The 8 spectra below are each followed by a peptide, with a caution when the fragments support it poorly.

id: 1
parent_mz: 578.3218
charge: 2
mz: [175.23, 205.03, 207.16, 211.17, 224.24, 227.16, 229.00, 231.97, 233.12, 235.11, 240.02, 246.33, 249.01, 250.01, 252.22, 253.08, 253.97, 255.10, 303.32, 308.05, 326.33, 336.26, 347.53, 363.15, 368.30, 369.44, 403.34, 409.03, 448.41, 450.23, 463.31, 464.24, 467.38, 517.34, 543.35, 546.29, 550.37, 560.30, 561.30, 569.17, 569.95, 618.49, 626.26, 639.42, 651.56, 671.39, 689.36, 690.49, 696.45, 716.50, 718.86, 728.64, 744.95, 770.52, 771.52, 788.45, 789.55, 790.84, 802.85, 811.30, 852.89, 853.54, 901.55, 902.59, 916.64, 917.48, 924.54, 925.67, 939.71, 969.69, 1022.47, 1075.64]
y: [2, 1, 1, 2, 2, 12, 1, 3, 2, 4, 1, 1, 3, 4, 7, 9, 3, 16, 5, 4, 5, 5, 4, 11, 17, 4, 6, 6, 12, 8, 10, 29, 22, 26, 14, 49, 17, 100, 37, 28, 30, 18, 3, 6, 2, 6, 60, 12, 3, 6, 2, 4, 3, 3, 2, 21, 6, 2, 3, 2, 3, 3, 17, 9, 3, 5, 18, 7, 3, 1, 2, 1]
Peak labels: 175.23 (y1+ +R) | 303.32 (y3+ +AG) | 517.34 (y5+ +DV) | 618.49 (y6+ +T) | 689.36 (y7+ +A) | 788.45 (y8+ +V) | 901.55 (y9+ +L) | 255.10 (b2+ +(+26.02)-DI) | 368.30 (b3+ +L) | 467.38 (b4+ +V) | 639.42 (b6+ +AT) | 853.54 (b8+ +DV) | 924.54 (b9+ +A) | 671.39 (y7-H2O+) | 770.52 (y8-H2O+) | 227.16 (a2+) | 569.17 (prec-H2O++) | 369.44 (b3+ M+1) | 690.49 (y7+ M+1) | 789.55 (y8+ M+1) | 902.59 (y9+ M+1) | 925.67 (b9+ M+1)
Proposed peptide: (+26.02)-DILVATDVAGR
Probability correct: 70%
Also possible: none found
Precursor neutral mass: 1154.629 Da

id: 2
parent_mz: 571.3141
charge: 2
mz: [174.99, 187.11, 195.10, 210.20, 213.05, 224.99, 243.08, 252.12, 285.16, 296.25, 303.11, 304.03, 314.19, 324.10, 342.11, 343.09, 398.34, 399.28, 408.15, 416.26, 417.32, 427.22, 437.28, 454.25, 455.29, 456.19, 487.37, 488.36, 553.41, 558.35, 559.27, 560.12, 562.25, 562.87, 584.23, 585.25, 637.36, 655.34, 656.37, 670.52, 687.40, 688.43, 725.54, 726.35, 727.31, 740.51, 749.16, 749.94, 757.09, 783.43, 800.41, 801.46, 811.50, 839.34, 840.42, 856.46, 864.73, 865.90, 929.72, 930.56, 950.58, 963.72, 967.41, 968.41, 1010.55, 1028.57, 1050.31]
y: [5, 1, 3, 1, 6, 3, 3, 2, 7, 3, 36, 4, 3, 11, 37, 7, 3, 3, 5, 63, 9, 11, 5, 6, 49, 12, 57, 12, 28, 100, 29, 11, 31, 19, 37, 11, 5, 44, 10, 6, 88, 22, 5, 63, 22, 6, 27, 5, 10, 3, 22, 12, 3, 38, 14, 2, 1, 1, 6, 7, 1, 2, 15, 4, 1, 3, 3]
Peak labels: 174.99 (y1+ +R) | 303.11 (y2+ +Q) | 416.26 (y3+ +L) | 487.37 (y4+ +A) | 558.35 (y5+ +A) | 687.40 (y6+ +E) | 1028.57 (y9+ +LVE) | 455.29 (b4+) | 584.23 (b5+ +E) | 655.34 (b6+ +A) | 726.35 (b7+ +A) | 839.34 (b8+ +L) | 967.41 (b9+ +Q) | 285.16 (y2-H2O+) | 398.34 (y3-H2O+) | 399.28 (y3-NH3+) | 1010.55 (y9-H2O+) | 437.28 (b4-H2O+) | 637.36 (b6-H2O+) | 427.22 (a4+) | 811.50 (a8+) | 562.25 (prec-H2O++) | 417.32 (y3+ M+1) | 456.19 (b4+ M+1) | 488.36 (y4+ M+1) | 559.27 (y5+ M+1) | 585.25 (b5+ M+1) | 656.37 (b6+ M+1) | 688.43 (y6+ M+1) | 727.31 (b7+ M+1) | 840.42 (b8+ M+1) | 968.41 (b9+ M+1)
Proposed peptide: (+42.01)-ALVEEAALQR
Probability correct: 65%
Also possible: (+42.01)-ALVEEALAQR, 10%
Precursor neutral mass: 1140.614 Da

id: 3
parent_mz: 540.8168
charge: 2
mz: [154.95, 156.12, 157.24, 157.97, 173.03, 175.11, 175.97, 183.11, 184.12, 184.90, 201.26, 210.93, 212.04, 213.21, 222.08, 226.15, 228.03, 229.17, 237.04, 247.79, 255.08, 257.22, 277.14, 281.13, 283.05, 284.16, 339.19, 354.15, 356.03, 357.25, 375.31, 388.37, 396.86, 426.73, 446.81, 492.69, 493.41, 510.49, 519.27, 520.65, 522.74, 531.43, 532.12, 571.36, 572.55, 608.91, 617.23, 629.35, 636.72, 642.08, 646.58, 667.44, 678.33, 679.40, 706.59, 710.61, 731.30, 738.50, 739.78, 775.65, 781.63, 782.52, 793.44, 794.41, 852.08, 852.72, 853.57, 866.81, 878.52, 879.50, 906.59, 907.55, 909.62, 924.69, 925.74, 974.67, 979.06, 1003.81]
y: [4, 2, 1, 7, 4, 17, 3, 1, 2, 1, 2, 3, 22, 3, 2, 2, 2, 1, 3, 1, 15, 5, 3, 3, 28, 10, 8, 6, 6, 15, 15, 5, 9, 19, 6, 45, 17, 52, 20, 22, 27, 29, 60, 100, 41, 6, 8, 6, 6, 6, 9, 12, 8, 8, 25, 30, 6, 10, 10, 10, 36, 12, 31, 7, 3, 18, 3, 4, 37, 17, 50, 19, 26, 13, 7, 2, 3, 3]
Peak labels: 175.11 (y1+ +R) | 375.31 (y3+ +SL) | 571.36 (y5+ +PV) | 492.69 (y10++) | 154.95 (b2+ +(+26.02)-AG) | 212.04 (b3+ +G) | 283.05 (b4+ +A) | 354.15 (b5+ +A) | 510.49 (b6+ +R) | 706.59 (b8+ +PV) | 793.44 (b9+ +S) | 906.59 (b10+ +L) | 357.25 (y3-H2O+) | 909.62 (y9-NH3+) | 184.12 (a3+) | 255.08 (a4+) | 532.12 (prec-H2O++) | 572.55 (y5+ M+1) | 794.41 (b9+ M+1) | 907.55 (b10+ M+1)
Proposed peptide: (+26.02)-AGGAARPVSLR
Probability correct: 90%
Also possible: none found
Calculated monoisotopic mass: 1079.6200 Da | Matched intensity: 53% | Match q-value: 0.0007 | Protein: Sterile alpha motif domain-containing protein 1 (SAMD1, Q6SPF0) | Precursor neutral mass: 1079.619 Da

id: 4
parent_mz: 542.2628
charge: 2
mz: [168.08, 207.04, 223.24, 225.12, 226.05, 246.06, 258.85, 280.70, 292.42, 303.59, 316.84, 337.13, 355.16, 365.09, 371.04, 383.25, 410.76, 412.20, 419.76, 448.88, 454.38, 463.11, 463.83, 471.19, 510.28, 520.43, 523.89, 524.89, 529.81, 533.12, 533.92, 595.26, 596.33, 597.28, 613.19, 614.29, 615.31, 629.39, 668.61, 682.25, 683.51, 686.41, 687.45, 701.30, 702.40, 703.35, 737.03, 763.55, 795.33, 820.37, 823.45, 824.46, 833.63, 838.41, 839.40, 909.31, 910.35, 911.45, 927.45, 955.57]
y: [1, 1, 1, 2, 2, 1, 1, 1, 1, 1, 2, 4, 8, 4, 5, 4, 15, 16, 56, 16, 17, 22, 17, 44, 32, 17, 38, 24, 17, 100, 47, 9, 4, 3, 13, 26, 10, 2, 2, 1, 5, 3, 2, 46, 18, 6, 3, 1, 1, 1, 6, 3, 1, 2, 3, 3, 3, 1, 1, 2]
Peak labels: 471.19 (y4+) | 614.29 (y5+ +E(+14.02)) | 701.30 (y6+ +S) | 463.11 (y8++ +SH) | 383.25 (b4+) | 613.19 (b6+ +SE(+14.02)) | 909.31 (b9+ +PQA) | 365.09 (b4-H2O+) | 595.26 (b6-H2O+) | 355.16 (a4+) | 410.76 (y7-H2O++ or b8-H2O++) | 419.76 (y7++ or b8++) | 454.38 (y8-H2O++ or y4-NH3+) | 533.12 (prec-H2O++) | 615.31 (y5+ M+1) | 702.40 (y6+ M+1)
Proposed peptide: TGSHSE(+14.02)PQAR
Probability correct: 90%
Also possible: none found
Calculated monoisotopic mass: 1082.5105 Da | Matched intensity: 56% | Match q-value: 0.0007 | Protein: Constitutive coactivator of PPAR-gamma-like protein 1 (FAM120A, Q9NZB2) | Precursor neutral mass: 1082.511 Da

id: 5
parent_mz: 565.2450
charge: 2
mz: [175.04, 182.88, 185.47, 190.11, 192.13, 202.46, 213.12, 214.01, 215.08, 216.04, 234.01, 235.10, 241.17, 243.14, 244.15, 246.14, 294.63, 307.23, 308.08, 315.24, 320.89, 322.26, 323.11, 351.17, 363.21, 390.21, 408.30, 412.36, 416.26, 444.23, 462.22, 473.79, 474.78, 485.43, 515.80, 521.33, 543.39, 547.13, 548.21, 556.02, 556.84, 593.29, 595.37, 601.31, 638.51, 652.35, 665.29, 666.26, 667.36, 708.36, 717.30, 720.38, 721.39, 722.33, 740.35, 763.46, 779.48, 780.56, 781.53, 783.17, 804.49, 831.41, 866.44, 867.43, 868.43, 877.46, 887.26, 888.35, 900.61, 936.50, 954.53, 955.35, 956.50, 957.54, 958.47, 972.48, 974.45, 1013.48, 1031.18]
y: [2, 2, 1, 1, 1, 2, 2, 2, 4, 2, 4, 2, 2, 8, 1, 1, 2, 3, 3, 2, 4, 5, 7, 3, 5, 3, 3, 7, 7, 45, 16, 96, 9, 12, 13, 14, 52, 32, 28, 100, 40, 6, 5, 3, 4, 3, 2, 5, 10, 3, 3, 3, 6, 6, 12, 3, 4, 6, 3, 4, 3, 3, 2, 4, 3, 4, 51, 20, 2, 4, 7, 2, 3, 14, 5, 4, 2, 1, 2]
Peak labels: 175.04 (y1+ +R) | 363.21 (y3+ +TS) | 593.29 (y5+ +DD) | 740.35 (y6+ +M(+15.99)) | 887.26 (y7+ +F) | 444.23 (y7++) | 515.80 (y8++ +E(+14.02)) | 243.14 (b2+ +VE(+14.02)) | 390.21 (b3+ +F) | 652.35 (b5+ +M(+15.99)D) | 215.08 (a2+) | 556.02 (prec-H2O++) | 888.35 (y7+ M+1)
Proposed peptide: VE(+14.02)FM(+15.99)DDTSR
Probability correct: 90%
Also possible: none found
Calculated monoisotopic mass: 1128.4757 Da | Matched intensity: 35% | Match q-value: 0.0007 | Protein: Small ribosomal subunit protein eS28 (RPS28, P62857) | Precursor neutral mass: 1128.475 Da

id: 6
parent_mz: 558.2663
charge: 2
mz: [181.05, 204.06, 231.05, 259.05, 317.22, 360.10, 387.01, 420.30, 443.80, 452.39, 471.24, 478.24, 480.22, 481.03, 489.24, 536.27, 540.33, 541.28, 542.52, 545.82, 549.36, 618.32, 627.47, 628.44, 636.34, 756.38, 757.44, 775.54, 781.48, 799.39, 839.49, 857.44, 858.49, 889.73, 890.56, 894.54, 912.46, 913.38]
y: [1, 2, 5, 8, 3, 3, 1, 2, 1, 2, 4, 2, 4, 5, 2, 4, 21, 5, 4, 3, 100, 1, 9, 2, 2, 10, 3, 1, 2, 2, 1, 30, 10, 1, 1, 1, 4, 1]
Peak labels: no assignments
Proposed peptide: no reliable match
Precursor neutral mass: 1114.518 Da

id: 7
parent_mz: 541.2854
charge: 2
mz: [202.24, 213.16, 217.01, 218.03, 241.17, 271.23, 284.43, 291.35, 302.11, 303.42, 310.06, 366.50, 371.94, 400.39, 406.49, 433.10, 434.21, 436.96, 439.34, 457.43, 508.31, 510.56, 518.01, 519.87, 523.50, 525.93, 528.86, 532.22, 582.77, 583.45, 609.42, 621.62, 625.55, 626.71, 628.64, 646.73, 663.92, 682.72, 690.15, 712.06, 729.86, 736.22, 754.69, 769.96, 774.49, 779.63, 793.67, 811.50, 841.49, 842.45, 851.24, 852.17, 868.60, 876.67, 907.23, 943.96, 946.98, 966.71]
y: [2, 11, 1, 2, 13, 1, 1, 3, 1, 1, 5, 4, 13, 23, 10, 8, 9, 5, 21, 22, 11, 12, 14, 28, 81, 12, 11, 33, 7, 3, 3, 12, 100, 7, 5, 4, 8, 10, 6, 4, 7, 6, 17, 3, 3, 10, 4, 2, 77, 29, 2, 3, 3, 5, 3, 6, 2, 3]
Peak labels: 303.42 (y2+ +QR) | 400.39 (y3+ +P) | 625.55 (y5+ +PQ) | 754.69 (y6+ +E) | 841.49 (y7+ +S) | 241.17 (b2+ +(+26.02)-LT) | 457.43 (b4+ +SE) | 682.72 (b6+ +PQ) | 779.63 (b7+ +P) | 439.34 (b4-H2O+) | 213.16 (a2+) | 532.22 (prec-H2O++) | 626.71 (y5+ M+1) | 842.45 (y7+ M+1)
Proposed peptide: (+26.02)-LTSEPQPQR
Probability correct: 85%
Also possible: none found
Calculated monoisotopic mass: 1080.5564 Da | Matched intensity: 53% | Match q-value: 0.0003 | Protein: Ras-related protein Rab-14 (RAB14, P61106) | Precursor neutral mass: 1080.556 Da

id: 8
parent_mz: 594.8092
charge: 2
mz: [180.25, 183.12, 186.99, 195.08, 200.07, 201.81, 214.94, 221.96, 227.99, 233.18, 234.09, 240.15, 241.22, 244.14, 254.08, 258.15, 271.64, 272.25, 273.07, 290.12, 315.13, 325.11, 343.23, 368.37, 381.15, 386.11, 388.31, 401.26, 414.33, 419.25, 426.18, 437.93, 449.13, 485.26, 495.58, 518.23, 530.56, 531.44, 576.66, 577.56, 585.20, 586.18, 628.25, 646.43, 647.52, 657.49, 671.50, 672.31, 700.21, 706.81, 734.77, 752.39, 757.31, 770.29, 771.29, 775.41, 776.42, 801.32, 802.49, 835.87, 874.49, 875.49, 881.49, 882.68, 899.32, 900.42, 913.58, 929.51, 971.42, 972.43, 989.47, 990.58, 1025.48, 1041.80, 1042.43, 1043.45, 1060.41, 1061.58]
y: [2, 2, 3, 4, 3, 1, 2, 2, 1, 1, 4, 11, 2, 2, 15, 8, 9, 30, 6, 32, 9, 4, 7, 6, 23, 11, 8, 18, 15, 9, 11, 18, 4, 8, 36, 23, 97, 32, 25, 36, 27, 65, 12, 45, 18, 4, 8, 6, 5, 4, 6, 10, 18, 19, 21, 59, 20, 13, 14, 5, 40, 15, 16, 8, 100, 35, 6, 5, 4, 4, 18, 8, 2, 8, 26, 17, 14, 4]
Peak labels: 290.12 (y2+ +E(+14.02)K) | 419.25 (y3+ +E) | 518.23 (y4+ +V) | 646.43 (y5+ +K) | 775.41 (y6+ +E) | 388.31 (y6++) | 874.49 (y7+ +V) | 437.93 (y7++) | 989.47 (y8+ +D) | 495.58 (y8++) | 1060.41 (y9+ +A) | 530.56 (y9++) | 200.07 (b3+ +GAA) | 315.13 (b4+ +D) | 770.29 (b8+) | 899.32 (b9+ +E) | 1042.43 (b10+ +E(+14.02)) | 971.42 (y8-H2O+) | 972.43 (y8-NH3+) | 752.39 (b8-H2O+) | 1025.48 (b10-NH3+) | 386.11 (a5+ or b8++) | 586.18 (prec-H2O++) | 647.52 (y5+ M+1) | 776.42 (y6+ M+1) | 875.49 (y7+ M+1) | 900.42 (b9+ M+1) | 990.58 (y8+ M+1) | 1061.58 (y9+ M+1)
Proposed peptide: GAADVEKVEE(+14.02)K
Probability correct: 85%
Also possible: GAADVEKVE(+14.02)EK, 5%
Calculated monoisotopic mass: 1187.6034 Da | Matched intensity: 60% | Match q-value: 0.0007 | Protein: Chromodomain-helicase-DNA-binding protein 4 (CHD4, Q14839) | Precursor neutral mass: 1187.604 Da

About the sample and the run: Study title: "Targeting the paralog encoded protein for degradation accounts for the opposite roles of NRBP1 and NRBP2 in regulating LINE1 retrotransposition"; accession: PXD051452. Organism(s): Homo sapiens. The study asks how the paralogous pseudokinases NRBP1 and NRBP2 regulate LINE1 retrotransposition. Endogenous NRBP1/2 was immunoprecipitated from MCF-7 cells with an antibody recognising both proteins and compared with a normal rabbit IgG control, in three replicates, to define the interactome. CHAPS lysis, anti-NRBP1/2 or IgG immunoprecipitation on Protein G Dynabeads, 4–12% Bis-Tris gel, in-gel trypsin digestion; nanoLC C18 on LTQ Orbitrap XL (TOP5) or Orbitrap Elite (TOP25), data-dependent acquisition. The digesting enzyme was trypsin. Fragment tolerance: 0.5 m/z.